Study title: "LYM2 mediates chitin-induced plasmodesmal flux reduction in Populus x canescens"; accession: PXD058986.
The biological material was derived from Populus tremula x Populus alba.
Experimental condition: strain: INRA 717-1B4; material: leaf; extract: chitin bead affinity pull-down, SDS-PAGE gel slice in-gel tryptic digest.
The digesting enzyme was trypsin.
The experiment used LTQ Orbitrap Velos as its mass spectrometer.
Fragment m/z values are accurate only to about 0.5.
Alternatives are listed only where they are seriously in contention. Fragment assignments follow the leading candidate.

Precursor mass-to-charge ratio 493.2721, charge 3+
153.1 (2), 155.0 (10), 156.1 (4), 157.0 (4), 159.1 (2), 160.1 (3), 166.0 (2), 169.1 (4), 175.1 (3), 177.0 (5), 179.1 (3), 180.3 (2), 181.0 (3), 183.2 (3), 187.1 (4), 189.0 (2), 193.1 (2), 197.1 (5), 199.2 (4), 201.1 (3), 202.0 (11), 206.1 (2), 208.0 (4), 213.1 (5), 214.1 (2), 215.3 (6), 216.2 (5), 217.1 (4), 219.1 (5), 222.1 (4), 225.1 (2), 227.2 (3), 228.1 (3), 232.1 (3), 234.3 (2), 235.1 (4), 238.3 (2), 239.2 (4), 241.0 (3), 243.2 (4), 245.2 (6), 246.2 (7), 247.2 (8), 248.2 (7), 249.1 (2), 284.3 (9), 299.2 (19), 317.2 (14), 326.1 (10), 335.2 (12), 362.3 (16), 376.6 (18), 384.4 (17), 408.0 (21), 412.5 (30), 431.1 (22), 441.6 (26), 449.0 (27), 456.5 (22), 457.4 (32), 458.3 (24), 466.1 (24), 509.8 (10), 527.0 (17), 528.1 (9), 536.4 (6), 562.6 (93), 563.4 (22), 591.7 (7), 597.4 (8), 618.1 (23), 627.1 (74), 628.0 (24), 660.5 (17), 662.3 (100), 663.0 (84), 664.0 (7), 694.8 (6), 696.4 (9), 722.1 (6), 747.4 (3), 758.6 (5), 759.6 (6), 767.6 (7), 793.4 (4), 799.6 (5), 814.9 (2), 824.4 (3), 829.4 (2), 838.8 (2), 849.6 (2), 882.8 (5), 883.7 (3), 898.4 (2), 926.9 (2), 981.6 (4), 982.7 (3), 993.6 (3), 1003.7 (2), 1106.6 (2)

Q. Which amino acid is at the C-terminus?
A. K (lysine).

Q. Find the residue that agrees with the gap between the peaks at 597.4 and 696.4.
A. The gap amounts to 99.0; the matching residue is valine (V) at residue mass 99.1.

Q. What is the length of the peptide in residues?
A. Its length is 15 residues.

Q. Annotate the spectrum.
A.
y5: 597.4
y6: 696.4
y7^2: 384.4
y9: 981.6
y10^2: 527.0
y11^2: 562.6
y12^2: 627.1
y13^2: 662.3
b2: 155.0
b11^2: 509.8
y12-H2O^2: 618.1
b5-H2O: 408.0
y8^2 or b10^2: 441.6
y9+i: 982.7

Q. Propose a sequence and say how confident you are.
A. GPAEAAVDAVHSLLK (very strong, 99%)

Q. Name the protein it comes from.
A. Uncharacterized protein (D5086_000805, A0ACC4CX47), residues 420 to 434; it is shared, with other genes numbering 1.

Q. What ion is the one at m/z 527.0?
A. m/z 527.0 = y10^2; the last 10 residues (AVDAVHSLLK), charge 2+.

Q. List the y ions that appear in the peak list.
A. y5, y6, y7, y9, y10, y11, y12 and y13.